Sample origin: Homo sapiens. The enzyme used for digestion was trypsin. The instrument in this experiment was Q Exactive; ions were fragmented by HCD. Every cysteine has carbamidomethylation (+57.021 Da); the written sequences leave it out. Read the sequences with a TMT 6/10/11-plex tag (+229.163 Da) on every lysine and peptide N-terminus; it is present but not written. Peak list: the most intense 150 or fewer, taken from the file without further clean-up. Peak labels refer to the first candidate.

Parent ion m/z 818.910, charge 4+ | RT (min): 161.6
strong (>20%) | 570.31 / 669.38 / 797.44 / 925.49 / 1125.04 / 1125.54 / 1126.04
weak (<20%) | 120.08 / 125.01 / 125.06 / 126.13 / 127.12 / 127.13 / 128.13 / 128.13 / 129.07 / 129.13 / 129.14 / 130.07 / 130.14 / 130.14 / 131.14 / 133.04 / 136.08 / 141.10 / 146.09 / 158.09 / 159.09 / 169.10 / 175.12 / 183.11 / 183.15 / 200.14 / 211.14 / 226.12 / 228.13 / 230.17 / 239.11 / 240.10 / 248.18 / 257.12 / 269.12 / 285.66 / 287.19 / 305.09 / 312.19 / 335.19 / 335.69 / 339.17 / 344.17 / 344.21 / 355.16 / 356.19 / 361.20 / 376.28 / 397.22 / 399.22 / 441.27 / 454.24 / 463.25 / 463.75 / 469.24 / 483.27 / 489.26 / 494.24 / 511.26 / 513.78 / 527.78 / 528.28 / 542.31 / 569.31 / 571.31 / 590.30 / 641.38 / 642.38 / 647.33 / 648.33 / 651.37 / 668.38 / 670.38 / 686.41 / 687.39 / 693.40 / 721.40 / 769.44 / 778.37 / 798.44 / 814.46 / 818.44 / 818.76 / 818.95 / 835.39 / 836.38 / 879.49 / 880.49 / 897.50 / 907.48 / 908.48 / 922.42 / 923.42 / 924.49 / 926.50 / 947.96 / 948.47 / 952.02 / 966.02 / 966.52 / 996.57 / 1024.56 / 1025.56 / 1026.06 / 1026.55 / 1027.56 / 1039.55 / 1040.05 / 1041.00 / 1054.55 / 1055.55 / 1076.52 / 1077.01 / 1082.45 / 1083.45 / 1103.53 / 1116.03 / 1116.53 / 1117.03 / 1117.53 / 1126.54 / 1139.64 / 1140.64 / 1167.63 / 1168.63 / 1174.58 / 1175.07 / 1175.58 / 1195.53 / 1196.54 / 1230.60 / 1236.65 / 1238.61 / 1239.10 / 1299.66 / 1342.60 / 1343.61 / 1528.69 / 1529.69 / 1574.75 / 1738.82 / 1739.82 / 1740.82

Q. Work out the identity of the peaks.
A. 175.12 is y1 +R, 361.20 is y2 +W, 489.26 is y3 +Q, 590.30 is y4 +T, 647.33 is y5 +G, 778.37 is y6 +M, 835.39 is y7 +G, 922.42 is y8 +S, 1082.45 is y9 +C, 1195.53 is y10 +I, 1342.60 is y11 +F, 1528.69 is y12 +W, 1738.82 is y14 +PL, 947.96 is y15²⁺ +R, 1041.00 is y17²⁺ +GE, 1076.52 is y18²⁺ +A, 1125.04 is y19²⁺ +P, 1174.58 is y20²⁺ +V, 1238.61 is y21²⁺ +Q, 287.19 is b1 +G, 344.21 is b2 +G, 441.27 is b3 +P, 570.31 is b4 +E, 669.38 is b5 +V, 797.44 is b6 +Q, 925.49 is b7 +Q, 1024.56 is b8 +V, 966.02 is b16²⁺, 1039.55 is b17²⁺ +F, 158.09 is y1-NH3, 344.17 is y2-NH3, 1116.03 is y19-H2O²⁺, 651.37 is b5-H2O, 907.48 is b7-H2O, 542.31 is a4, 641.38 is a5, 769.44 is a6, 897.50 is a7, 996.57 is a8, 129.07 is internal-AG, 141.10 is internal-PA-CO, 169.10 is internal-PA, 183.15 is internal-PL-CO, 200.14 is internal-VQ-CO, 211.14 is internal-PL, 226.12 is internal-PAG, 228.13 is internal-VQ, 257.12 is internal-QQ, 305.09 is internal-CSG, 355.16 is internal-PAGE, 356.19 is internal-VQQ, 397.22 is internal-PLW, 511.26 is internal-PAGER, 120.08 is F immonium, 133.04 is C(cam) immonium, 159.09 is W immonium, 230.17 is intact tag, 126.13 is tag reporter, 127.12 is tag reporter, 127.13 is tag reporter, 128.13 is tag reporter, 128.13 is tag reporter, 129.13 is tag reporter, 129.14 is tag reporter, 130.14 is tag reporter, 130.14 is tag reporter, 131.14 is tag reporter, 571.31 is b4 isotope, 642.38 is a5 isotope, 648.33 is y5 isotope, 670.38 is b5 isotope, 798.44 is b6 isotope, 908.48 is b7-H2O isotope, 923.42 is y8 isotope, 926.50 is b7 isotope, 948.47 is y15²⁺ isotope, 966.52 is b16²⁺ isotope, 1025.56 is b8 isotope, 1040.05 is b17²⁺ isotope, 1077.01 is y18²⁺ isotope, 1083.45 is y9 isotope, 1116.53 is y19-H2O²⁺ isotope, 1117.03 is y19-H2O²⁺ 2nd isotope, 1117.53 is y19-H2O²⁺ 3rd isotope, 1125.54 is y19²⁺ isotope, 1126.04 is y19²⁺ 2nd isotope, 1126.54 is y19²⁺ 3rd isotope, 1175.07 is y20²⁺ isotope, 1175.58 is y20²⁺ 2nd isotope, 1196.54 is y10 isotope, 1239.10 is y21²⁺ isotope, 1529.69 is y12 isotope, 1739.82 is y14 isotope, 1740.82 is y14 2nd isotope

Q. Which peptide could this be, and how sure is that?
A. GGPEVQQVPAGERPLWFICSGMGTQWR (99%)

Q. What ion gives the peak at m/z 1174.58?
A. m/z 1174.58 is labelled y20²⁺, which refers to the last 20 residues (VPAGERPLWFICSGMGTQWR), charge 2+.

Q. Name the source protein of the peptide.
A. Fatty acid synthase (FASN, P49327), residues 478 to 504.

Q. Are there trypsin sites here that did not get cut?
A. None present.